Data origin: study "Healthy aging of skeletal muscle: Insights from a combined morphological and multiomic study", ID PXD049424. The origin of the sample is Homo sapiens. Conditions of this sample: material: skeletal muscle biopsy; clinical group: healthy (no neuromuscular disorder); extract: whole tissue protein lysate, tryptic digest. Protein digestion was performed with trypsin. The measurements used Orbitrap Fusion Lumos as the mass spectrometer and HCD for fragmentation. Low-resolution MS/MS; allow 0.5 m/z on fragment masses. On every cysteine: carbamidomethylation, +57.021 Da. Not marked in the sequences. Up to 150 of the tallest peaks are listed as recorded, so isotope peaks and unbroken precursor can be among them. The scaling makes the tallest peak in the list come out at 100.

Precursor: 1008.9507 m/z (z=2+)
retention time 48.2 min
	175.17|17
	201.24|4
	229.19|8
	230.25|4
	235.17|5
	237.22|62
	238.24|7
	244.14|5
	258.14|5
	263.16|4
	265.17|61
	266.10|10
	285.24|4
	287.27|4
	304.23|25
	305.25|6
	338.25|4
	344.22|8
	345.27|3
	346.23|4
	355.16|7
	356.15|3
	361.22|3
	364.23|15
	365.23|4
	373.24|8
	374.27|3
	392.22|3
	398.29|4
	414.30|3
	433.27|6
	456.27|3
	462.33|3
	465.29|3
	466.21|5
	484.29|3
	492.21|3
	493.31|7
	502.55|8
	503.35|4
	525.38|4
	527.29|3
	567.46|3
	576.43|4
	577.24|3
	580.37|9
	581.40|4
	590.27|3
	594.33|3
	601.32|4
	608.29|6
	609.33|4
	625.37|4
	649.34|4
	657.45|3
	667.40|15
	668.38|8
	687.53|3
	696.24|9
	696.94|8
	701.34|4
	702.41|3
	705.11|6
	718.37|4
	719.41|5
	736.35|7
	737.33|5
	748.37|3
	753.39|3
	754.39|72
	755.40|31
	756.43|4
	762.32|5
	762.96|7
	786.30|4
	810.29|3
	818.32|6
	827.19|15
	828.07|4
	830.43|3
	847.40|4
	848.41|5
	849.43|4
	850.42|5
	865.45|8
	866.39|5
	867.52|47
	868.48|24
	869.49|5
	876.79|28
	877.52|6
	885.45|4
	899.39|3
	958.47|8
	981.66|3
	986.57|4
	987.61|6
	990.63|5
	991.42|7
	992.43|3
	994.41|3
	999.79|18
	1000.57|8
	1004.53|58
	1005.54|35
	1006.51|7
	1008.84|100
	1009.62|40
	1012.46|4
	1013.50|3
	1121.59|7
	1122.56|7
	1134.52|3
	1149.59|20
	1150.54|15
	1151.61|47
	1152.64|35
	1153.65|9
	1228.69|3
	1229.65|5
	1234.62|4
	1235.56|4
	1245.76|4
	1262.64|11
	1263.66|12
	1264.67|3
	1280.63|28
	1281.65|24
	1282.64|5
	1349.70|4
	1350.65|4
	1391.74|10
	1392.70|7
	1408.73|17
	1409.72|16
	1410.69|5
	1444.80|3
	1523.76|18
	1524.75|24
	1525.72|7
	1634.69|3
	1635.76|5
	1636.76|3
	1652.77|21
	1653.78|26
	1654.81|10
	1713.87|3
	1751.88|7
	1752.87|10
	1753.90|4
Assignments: 175.17 (y1 +R), 304.23 (y2 +E), 433.27 (y3 +E), 580.37 (y4 +F), 667.40 (y5 +S), 754.39 (y6 +S), 867.52 (y7 +I), 1004.53 (y8 +H), 1151.61 (y9 +F), 576.43 (y9++), 1280.63 (y10 +E), 1408.73 (y11 +Q), 705.11 (y11++), 1523.76 (y12 +D), 1652.77 (y13 +E), 827.19 (y13++), 1751.88 (y14 +V), 876.79 (y14++), 265.17 (b2 +TY), 364.23 (b3 +V), 493.31 (b4 +E), 608.29 (b5 +D), 736.35 (b6 +Q), 865.45 (b7 +E), 1012.46 (b8 +F), 1149.59 (b9 +H), 1262.64 (b10 +I), 1349.70 (b11 +S), 287.27 (y2-NH3), 649.34 (y5-H2O), 850.42 (y7-NH3), 986.57 (y8-H2O), 987.61 (y8-NH3), 1263.66 (y10-NH3), 1391.74 (y11-NH3), 1634.69 (y13-H2O), 1635.76 (y13-NH3), 346.23 (b3-H2O), 590.27 (b5-H2O), 718.37 (b6-H2O), 719.41 (b6-NH3), 847.40 (b7-H2O), 848.41 (b7-NH3), 994.41 (b8-H2O), 237.22 (a2), 465.29 (a4), 1121.59 (a9), 1234.62 (a10), 999.79 (parent-H2O++), 365.23 (b3 iso1), 581.40 (y4 iso1), 668.38 (y5 iso1), 755.40 (y6 iso1), 866.39 (b7 iso1), 868.48 (y7 iso1), 1005.54 (y8 iso1), 1013.50 (b8 iso1), 1150.54 (b9 iso1), 1152.64 (y9 iso1), 1264.67 (y10-NH3 iso1), 1281.65 (y10 iso1), 1350.65 (b11 iso1), 1392.70 (y11-NH3 iso1), 1409.72 (y11 iso1), 1636.76 (y13-NH3 iso1), 1653.78 (y13 iso1)
Best match: TYVEDQEFHISSFEER with an M+1 precursor, strong; alternatively TYVEDQ[Deamidated]EFHISSFEER, very weak
Modified residues: none
Formula: C89H126N22O32
Share of listed intensity explained: 64%
Protein match: Titin (TTN, Q8WZ42)
Location: 1238-1253
Protein's organism: Homo sapiens
Observed mass: 2015.887 Da (M+1 peak)
Residues whose order the peaks leave open: T1-Y2